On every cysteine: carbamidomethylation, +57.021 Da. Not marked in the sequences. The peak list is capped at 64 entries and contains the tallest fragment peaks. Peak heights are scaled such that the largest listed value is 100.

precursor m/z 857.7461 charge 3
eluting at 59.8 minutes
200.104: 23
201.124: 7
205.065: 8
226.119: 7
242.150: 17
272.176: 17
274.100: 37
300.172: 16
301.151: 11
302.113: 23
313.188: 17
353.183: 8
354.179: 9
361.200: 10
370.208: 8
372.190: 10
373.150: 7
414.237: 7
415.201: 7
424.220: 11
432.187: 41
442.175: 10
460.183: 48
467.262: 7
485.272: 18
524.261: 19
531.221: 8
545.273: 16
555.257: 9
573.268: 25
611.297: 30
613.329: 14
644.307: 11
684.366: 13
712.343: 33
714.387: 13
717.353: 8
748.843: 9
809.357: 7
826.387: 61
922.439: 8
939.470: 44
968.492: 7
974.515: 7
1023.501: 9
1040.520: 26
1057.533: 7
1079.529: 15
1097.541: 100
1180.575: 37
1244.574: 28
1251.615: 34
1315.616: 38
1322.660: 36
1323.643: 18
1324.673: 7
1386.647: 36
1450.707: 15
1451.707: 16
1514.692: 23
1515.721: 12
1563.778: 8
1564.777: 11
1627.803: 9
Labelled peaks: 200.104 internal AQ; 205.065 internal M[+15.9949]G; 242.150 internal QL; 272.176 internal WI-CO; 274.100 b3; 300.172 internal WI; 301.151 internal TAQ; 302.113 internal DW; 313.188 internal AQL; 361.200 y2; 370.208 internal QLQ; 372.190 internal ATAQ; 373.150 internal ADW; 414.237 internal TAQL; 415.201 internal DWI; 432.187 a4; 442.175 b4-H2O; 460.183 b4; 524.261 y3; 545.273 a5; 555.257 b5-H2O; 573.268 b5; 611.297 y4; 644.307 b6; 712.343 y5; 748.843 y13-H2O++; 809.357 y6-NH3; 826.387 y6; 922.439 y7-NH3; 939.470 y7; 1023.501 y8-NH3; 1040.520 y8; 1057.533 b10; 1079.529 y9-H2O; 1097.541 y9; 1180.575 y10-CH4SO; 1244.574 y10; 1251.615 y11-CH4SO; 1315.616 y11; 1322.660 y12-CH4SO; 1386.647 y12; 1450.707 y13-CH4SO; 1451.707 y13-CH4SO 13C; 1514.692 y13; 1627.803 y14
Assignment: SADWIATAQLQAAM[+15.9949]GTLNTSYWR
Probability correct: 99%
Modified residues: oxidation on M14; Theoretical neutral mass: 2570.2224 Da; Explained intensity: 84%; Protein match: Translocase of outer membrane 40 kDa subunit (FUG_LOCUS421448, A0A2H3HET7); Position in protein: 218-240; Protein's organism: Gibberella zeae; Stretches of unproven order: S1-D3, T7-Q9, W22-R23

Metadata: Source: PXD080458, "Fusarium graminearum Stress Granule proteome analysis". In terms of species, the sample is from Fusarium graminearum. Sample details: extract: stress granule-enriched fraction. Peptides were generated by digestion with trypsin. Acquired on Q Exactive.